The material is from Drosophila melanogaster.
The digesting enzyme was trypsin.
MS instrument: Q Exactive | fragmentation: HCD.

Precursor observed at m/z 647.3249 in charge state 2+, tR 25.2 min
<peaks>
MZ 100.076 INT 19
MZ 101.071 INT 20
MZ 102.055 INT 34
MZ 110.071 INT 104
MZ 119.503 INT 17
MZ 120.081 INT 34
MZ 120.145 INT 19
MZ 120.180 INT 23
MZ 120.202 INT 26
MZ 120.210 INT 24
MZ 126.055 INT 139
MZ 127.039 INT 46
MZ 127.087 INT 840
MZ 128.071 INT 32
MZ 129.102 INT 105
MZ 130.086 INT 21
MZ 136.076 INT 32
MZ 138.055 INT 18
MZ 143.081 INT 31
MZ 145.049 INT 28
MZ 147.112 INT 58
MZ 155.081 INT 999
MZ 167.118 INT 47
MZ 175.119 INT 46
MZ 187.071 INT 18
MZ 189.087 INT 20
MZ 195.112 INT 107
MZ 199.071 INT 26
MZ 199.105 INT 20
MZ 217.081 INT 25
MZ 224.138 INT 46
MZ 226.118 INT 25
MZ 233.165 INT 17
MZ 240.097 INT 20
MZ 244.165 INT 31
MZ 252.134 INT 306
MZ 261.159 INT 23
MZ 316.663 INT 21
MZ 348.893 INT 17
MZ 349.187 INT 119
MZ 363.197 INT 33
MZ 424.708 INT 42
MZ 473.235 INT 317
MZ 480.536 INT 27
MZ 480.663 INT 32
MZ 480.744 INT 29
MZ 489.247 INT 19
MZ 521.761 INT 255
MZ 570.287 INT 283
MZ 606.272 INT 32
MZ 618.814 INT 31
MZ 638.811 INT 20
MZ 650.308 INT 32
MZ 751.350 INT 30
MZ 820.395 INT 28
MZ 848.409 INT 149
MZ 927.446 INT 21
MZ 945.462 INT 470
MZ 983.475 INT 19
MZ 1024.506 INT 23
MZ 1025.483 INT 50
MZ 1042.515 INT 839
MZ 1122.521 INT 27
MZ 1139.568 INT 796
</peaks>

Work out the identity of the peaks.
{"Imm-E": 102.055, "a2+": 127.087, "b2+": 155.081, "int PP-CO": 167.118, "y1+": 175.119, "int ST": 189.087, "int PP": 195.112, "int SE-H2O": 199.071, "int SE": 217.081, "a3+": 224.138, "b3+": 252.134, "b4+": 349.187, "y3+": 363.197, "y8++": 424.708, "y9++": 473.235, "y10++": 521.761, "y11++": 570.287, "y12++": 618.814, "prec-NH3++": 638.811, "y6+": 650.308, "y7+": 751.350, "y8+": 848.409, "y9-H2O+": 927.446, "y9+": 945.462, "y10-H2O+": 1024.506, "y10-NH3+": 1025.483, "y10+": 1042.515, "y11+": 1139.568}

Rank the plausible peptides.
GPPPPPTASESTR, 99%